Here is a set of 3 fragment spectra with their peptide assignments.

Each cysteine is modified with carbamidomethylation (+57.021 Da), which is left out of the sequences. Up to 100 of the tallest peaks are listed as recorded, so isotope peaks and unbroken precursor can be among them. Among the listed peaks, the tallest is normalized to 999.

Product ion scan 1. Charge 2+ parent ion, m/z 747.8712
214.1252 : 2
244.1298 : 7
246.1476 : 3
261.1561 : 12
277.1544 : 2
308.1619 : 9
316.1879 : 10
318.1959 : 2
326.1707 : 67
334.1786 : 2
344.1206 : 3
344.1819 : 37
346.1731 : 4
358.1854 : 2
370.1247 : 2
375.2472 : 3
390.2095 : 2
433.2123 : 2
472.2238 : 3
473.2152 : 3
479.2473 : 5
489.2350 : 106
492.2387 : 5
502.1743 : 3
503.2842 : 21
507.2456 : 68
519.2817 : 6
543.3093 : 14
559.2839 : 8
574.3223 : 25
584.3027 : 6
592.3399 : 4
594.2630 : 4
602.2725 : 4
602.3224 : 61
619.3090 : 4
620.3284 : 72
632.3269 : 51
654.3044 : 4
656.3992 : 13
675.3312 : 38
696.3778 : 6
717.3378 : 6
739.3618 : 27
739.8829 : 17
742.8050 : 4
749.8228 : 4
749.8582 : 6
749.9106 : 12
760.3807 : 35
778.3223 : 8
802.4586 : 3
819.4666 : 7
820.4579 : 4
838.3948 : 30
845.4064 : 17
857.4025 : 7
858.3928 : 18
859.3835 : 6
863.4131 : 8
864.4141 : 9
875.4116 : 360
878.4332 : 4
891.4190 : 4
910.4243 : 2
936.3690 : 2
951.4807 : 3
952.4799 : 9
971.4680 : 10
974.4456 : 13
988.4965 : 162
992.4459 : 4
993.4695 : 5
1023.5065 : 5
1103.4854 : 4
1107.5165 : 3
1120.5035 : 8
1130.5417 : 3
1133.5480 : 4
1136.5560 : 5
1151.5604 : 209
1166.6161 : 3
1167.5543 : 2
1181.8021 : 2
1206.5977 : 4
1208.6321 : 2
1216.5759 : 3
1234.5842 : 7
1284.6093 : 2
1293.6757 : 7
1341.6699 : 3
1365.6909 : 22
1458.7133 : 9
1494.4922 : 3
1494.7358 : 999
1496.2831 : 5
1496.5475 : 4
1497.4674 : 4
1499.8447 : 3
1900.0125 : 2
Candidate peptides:
1) EK(+86.04)YIDQEELNK, probability 0.90
Annotated peaks: y2-NH3 at 244.1298 | y2 at 261.1561 | internal-YI at 277.1544 | a2 at 316.1879 | b2-H2O at 326.1707 | b2 at 344.1819 | a3 at 479.2473 | b3-H2O at 489.2350 | y4 at 503.2842 | b3 at 507.2456 | b4-H2O at 602.3224 | b4 at 620.3284 | y5 at 632.3269 | precursor-NH3^2 at 739.3618 | y6 at 760.3807 | b6-H2O at 845.4064 | y7-H2O at 857.4025 | y7-NH3 at 858.3928 | b6 at 863.4131 | y7 at 875.4116 | y8-NH3 at 971.4680 | b7-H2O at 974.4456 | y8 at 988.4965 | b8-H2O at 1103.4854 | y9-H2O at 1133.5480 | y9 at 1151.5604 | a9 at 1206.5977 | b9-H2O at 1216.5759 | b9 at 1234.5842 | y10 at 1365.6909 | precursor at 1494.7358

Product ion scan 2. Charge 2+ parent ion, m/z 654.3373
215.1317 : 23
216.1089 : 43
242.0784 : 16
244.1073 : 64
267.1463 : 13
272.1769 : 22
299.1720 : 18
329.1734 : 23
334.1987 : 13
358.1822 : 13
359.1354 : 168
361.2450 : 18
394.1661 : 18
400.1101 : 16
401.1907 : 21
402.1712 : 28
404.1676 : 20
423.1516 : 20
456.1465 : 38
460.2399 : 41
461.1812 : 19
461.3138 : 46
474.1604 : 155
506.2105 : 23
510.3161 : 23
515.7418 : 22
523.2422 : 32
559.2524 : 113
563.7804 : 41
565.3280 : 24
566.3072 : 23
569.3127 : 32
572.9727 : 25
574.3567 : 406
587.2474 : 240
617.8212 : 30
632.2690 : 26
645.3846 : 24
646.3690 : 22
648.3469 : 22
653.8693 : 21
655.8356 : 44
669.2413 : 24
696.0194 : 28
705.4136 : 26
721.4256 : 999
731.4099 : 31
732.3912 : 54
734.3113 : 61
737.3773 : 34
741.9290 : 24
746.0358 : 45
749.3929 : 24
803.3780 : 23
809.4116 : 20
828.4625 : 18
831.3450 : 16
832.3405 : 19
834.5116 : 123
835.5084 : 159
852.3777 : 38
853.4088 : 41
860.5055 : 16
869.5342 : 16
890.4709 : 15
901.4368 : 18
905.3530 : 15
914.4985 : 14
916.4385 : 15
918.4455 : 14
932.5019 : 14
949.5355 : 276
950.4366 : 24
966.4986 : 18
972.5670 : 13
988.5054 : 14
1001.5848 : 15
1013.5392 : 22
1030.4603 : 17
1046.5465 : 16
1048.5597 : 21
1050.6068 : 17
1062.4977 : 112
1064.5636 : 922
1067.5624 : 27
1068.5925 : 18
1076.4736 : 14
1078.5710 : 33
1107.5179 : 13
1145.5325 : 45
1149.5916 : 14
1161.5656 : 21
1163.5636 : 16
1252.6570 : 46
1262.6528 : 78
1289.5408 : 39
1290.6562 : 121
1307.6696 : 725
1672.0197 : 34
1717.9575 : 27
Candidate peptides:
1) GWDDLFNK(+86.04)VK, probability 0.90
Annotated peaks: b2 at 244.1073 | b3 at 359.1354 | b4-H2O at 456.1465 | b4 at 474.1604 | b8-NH3^2 at 523.2422 | a5 at 559.2524 | y4 at 574.3567 | b5 at 587.2474 | y5 at 721.4256 | b6 at 734.3113 | y6 at 834.5116 | y7-NH3 at 932.5019 | y7 at 949.5355 | y8-H2O at 1046.5465 | b8 at 1062.4977 | y8 at 1064.5636 | b9 at 1161.5656 | precursor at 1307.6696

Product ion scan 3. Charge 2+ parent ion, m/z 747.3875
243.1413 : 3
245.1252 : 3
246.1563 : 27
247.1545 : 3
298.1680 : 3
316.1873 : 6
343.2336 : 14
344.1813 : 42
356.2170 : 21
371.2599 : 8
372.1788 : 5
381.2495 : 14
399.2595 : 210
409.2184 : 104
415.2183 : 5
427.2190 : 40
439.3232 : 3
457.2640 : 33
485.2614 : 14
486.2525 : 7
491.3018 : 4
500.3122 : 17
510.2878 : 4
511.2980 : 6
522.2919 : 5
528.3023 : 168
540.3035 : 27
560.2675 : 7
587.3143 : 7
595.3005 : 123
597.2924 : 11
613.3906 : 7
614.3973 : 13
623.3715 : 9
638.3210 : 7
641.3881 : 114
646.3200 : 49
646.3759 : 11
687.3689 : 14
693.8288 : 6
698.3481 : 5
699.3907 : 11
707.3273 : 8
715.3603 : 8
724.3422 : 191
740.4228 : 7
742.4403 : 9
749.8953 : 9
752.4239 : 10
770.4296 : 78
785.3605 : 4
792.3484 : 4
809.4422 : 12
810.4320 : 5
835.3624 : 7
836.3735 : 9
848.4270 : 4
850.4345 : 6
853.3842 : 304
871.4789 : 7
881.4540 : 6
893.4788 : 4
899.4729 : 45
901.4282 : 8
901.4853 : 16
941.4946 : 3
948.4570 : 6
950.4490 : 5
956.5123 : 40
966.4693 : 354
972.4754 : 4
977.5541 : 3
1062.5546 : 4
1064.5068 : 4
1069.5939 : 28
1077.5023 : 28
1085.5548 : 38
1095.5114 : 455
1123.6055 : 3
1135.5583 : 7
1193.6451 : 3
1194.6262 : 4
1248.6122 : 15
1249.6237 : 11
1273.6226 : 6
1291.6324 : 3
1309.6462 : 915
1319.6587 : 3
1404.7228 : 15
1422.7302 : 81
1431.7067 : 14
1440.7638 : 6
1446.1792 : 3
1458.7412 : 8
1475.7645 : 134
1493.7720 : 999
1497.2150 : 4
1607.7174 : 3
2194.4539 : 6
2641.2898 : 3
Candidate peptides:
1) AIK(+86.04)ELEEWYAR, probability 0.90
Annotated peaks: y2 at 246.1563 | internal-K(+86.04)E-CO at 316.1873 | internal-K(+86.04)E at 344.1813 | internal-ELE at 372.1788 | b3-H2O at 381.2495 | b3 at 399.2595 | y3 at 409.2184 | internal-IK(+86.04)E at 457.2640 | a4 at 500.3122 | b4-H2O at 510.2878 | b4 at 528.3023 | y4 at 595.3005 | a5 at 613.3906 | b5-H2O at 623.3715 | b5 at 641.3881 | y9-H2O^2 at 646.3200 | y5 at 724.3422 | a6 at 742.4403 | b6-H2O at 752.4239 | b6 at 770.4296 | y6 at 853.3842 | a7 at 871.4789 | b7-H2O at 881.4540 | b7 at 899.4729 | y7-H2O at 948.4570 | y7 at 966.4693 | y8-H2O at 1077.5023 | b8 at 1085.5548 | y8 at 1095.5114 | b9 at 1248.6122 | b9 13C at 1249.6237 | y9-H2O at 1291.6324 | y9 at 1309.6462 | b10 at 1319.6587 | y10-H2O at 1404.7228 | y10 at 1422.7302 | precursor at 1493.7720

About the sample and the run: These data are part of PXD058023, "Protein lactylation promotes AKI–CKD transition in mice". Species: Mus musculus. Protease used: trypsin. The instrument in this experiment was timsTOF Pro. Peaks come from MaxQuant's processed lists, in which most multiply charged fragments are given as 1+.